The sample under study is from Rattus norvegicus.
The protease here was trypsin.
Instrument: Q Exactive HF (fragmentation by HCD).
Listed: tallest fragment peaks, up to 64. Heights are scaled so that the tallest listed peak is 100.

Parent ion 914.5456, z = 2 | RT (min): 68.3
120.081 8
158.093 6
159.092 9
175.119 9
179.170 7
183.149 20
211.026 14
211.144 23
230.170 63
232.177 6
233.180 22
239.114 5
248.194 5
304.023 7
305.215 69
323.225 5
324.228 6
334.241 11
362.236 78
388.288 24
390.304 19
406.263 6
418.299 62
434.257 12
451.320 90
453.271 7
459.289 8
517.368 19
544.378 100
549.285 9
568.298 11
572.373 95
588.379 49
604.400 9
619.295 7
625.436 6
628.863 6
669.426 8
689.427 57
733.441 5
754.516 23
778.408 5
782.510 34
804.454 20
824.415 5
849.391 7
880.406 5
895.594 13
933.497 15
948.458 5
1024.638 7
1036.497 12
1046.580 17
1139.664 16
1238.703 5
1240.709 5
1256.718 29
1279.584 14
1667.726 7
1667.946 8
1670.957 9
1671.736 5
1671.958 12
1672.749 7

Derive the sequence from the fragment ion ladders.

The precursor sits at m/z 914.5456 with charge 2+, so the neutral mass is 1827.077 Da.

Starting from water plus a proton (19.018), the y series reads from the C-terminus:
y1 451.320: +432.302 = K(+304.21)
y2 588.379: +137.059 = H
y3 689.427: +101.048 = T
y4 804.454: +115.027 = D
y5 933.497: +129.043 = E
y6 1046.580: +113.083 = L/I
y8 1256.718: +210.138 = a gap that fits L/I + P (order open)
Beyond the last y ion, up to the whole peptide (MH+): 571.37 = a stretch that the mass alone does not identify

b series, reading in from the N-terminus, initial value a proton (1.007):
b1 362.236: +361.229 = G with the terminal +304.21
b2 459.289: +97.053 = P
b3 572.373: +113.084 = L/I
b4 669.426: +97.053 = P
b5 782.510: +113.084 = L/I
b6 895.594: +113.084 = L/I
b7 1024.638: +129.044 = E
b8 1139.664: +115.026 = D
b9 1240.709: +101.045 = T
From the last b ion to the whole peptide (MH+, less water): 569.36 = a gap that fits H + K(+304.21) (order open)

Assigned peptide [TMTpro]-GPLPIIEDTHK[TMTpro], theoretical mass 1827.075 Da. These steps cannot tell L from I.

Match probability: 0.99
Interpreted peaks: PL-CO internal (183.149), PL internal (211.144), TH internal (239.114), cleaved tag (305.215), LPI internal (324.228), a1 (334.241), b1 (362.236), y1 (451.320), PIIE internal (453.271), b2 (459.289), a3 (544.378), PIIED internal (568.298), b3 (572.373), y2 (588.379), y8²⁺ (628.863), b4 (669.426), y3 (689.427), a5 (754.516), b5 (782.510), y4 (804.454), b6 (895.594), y5 (933.497), b7 (1024.638), y6 (1046.580), b8 (1139.664), y8-H2O (1238.703), b9 (1240.709), y8 (1256.718)
Another precursor seems to contribute: [TMTpro]-EDNEGVFNGSWGGR/2 at m/z 914.43, with y1 (175.119), b2 (549.285), y6 (619.295), b5 (849.391), y8 (880.406), b6 (948.458), y10 (1036.497), y12 (1279.584)